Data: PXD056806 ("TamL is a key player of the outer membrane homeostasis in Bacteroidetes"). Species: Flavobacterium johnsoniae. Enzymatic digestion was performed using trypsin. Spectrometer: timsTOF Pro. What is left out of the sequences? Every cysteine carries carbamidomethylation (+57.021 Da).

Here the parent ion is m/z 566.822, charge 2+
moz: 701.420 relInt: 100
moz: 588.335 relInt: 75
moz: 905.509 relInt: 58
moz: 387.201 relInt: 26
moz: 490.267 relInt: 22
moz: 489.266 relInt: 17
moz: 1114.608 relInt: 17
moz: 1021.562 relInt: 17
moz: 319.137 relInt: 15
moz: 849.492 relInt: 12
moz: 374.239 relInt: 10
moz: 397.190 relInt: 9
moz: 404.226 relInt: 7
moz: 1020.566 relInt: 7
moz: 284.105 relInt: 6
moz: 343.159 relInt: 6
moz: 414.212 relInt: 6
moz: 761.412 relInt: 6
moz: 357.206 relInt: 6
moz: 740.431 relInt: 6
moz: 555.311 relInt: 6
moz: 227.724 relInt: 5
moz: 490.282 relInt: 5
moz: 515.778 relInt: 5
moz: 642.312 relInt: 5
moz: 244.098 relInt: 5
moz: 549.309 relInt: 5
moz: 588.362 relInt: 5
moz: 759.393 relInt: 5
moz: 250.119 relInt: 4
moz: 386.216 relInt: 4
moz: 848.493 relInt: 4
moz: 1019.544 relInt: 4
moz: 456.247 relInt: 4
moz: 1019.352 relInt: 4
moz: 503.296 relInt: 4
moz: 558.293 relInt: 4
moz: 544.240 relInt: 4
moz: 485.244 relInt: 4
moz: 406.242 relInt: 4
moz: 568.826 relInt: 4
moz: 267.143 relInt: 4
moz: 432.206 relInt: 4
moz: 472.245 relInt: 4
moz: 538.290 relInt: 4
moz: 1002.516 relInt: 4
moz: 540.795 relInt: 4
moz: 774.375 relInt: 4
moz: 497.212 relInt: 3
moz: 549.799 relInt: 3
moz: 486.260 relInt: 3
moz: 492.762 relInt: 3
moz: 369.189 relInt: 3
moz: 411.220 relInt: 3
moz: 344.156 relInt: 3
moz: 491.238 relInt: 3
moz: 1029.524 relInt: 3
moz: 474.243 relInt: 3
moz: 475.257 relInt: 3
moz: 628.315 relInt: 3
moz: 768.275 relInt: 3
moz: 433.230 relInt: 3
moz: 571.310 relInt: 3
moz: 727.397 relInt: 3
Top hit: LNGFLVDQVK (about even) or INGFLVDQVK (about even)
Mass alone cannot separate the I and L versions.
Neutral mass: 1131.629 Da
Peak annotations (first sequence):
374.239  y3
489.266  y4
588.335  y5
701.420  y6
848.493  y7
905.509  y8
1019.544  y9
759.393  b7
472.245  y4-17
571.310  y5-17
1002.516  y9-17
267.143  b3-18
414.212  b4-18
319.137  internal NGF
343.159  internal VDQ
456.247  internal LVDQ
475.257  internal FLVD